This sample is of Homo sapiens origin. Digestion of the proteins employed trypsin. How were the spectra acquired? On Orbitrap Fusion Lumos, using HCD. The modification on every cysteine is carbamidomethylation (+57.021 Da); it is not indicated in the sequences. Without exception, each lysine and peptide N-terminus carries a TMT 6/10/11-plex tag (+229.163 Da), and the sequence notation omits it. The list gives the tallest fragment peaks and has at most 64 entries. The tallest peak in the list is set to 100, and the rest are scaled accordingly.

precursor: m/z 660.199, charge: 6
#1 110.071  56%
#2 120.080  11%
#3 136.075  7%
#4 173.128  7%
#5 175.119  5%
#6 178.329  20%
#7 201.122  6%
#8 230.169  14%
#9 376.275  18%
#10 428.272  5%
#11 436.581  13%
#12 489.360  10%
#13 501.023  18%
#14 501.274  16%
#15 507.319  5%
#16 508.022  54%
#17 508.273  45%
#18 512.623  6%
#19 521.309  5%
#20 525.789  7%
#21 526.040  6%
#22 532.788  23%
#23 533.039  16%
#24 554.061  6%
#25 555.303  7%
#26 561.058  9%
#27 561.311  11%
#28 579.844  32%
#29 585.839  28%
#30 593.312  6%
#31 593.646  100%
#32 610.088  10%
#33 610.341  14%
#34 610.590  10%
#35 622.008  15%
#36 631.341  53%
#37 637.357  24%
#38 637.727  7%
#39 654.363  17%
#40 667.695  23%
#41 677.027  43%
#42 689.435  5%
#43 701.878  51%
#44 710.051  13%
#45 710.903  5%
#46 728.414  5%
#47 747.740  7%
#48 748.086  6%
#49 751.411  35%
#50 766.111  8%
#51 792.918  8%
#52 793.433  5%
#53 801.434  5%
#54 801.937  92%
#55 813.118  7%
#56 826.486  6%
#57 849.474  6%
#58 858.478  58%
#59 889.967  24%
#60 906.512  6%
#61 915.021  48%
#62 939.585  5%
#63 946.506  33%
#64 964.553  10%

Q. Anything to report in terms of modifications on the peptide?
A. Nope.

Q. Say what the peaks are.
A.
376.275 → y1 +K
489.360 → y2 +I
689.435 → y4 +AE
579.844 → y8²⁺
637.357 → y9²⁺ +D
701.878 → y10²⁺ +E
751.411 → y11²⁺ +V
501.274 → y11³⁺
801.937 → y12²⁺ +T
858.478 → y13²⁺ +I
915.021 → y14²⁺ +L
964.553 → y15²⁺ +V
428.272 → b4²⁺
585.839 → b6²⁺ +WE
654.363 → b7²⁺ +H
436.581 → b7³⁺
710.903 → b8²⁺ +L
555.303 → b10³⁺ +NE
889.967 → b11²⁺ +D
593.646 → b11³⁺
946.506 → b12²⁺ +L
631.341 → b12³⁺
677.027 → b13³⁺ +H
710.051 → b14³⁺ +V
747.740 → b15³⁺ +L
849.474 → y13-H2O²⁺
906.512 → y14-NH3²⁺
173.128 → int TV-CO
201.122 → int TV
110.071 → immonium H
230.169 → intact tag

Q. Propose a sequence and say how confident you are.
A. GKPNWEHLNEDLHVLITVEDAQNRAEIK
Certainty: 0.99
Also possible: -

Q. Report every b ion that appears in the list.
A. b4, b6, b7, b8, b10, b11, b12, b13, b14 and b15.

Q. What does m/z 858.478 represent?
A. For m/z 858.478, the assignment is y13²⁺: the last 13 residues (ITVEDAQNRAEIK), charge 2+.